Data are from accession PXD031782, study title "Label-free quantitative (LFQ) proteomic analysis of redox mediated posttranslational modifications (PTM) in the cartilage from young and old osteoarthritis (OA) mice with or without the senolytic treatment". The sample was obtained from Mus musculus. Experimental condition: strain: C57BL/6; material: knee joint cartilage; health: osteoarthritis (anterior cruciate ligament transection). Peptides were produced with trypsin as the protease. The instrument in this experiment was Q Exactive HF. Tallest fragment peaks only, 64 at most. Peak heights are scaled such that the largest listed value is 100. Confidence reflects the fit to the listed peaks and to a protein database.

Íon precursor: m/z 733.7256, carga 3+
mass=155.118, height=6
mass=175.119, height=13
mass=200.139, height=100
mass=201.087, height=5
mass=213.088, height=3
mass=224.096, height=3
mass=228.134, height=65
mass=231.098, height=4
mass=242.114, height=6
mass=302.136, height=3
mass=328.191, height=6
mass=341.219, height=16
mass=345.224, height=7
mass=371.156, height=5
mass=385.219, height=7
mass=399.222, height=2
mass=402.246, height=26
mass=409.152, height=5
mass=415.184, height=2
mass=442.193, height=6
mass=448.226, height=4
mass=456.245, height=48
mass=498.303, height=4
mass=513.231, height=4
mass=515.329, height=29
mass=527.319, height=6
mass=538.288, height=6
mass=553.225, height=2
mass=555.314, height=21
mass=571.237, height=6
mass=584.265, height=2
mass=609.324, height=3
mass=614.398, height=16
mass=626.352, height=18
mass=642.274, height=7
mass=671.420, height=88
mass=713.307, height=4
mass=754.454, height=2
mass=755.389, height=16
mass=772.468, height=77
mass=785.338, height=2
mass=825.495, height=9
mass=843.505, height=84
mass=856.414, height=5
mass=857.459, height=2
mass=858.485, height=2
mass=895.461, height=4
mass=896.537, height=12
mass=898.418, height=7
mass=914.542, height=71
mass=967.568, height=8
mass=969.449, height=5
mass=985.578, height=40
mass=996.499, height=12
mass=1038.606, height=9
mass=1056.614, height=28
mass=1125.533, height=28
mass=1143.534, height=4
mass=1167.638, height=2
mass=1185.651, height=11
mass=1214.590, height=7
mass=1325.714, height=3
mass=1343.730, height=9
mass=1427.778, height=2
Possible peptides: {"[+57.0215]-AVLDVAETGTEAAAATGVIGGIR": 0.70}
Neutral mass: 2198.155 Da
Peaks accounted for: 175.119 y1, 200.139 a2, 201.087 int. AE, 213.088 int. ET-H2O, 228.134 b2, 231.098 int. ET, 302.136 int. AET, 341.219 b3, 345.224 y3, 385.219 y4-NH3, 399.222 int. LDVA, 402.246 y4, 415.184 int. DVAE, 456.245 b4, 498.303 y5-NH3, 515.329 y5, 527.319 a5, 555.314 b5, 614.398 y6, 626.352 b6, 671.420 y7, 754.454 y8-H2O, 755.389 b7, 772.468 y8, 825.495 y9-H2O, 843.505 y9, 896.537 y10-H2O, 914.542 y10, 967.568 y11-H2O, 985.578 y11, 996.499 b10-H2O, 1038.606 y12-H2O, 1056.614 y12, 1125.533 b11-H2O, 1167.638 y13-H2O, 1185.651 y13, 1214.590 b12, 1325.714 y15-H2O, 1343.730 y15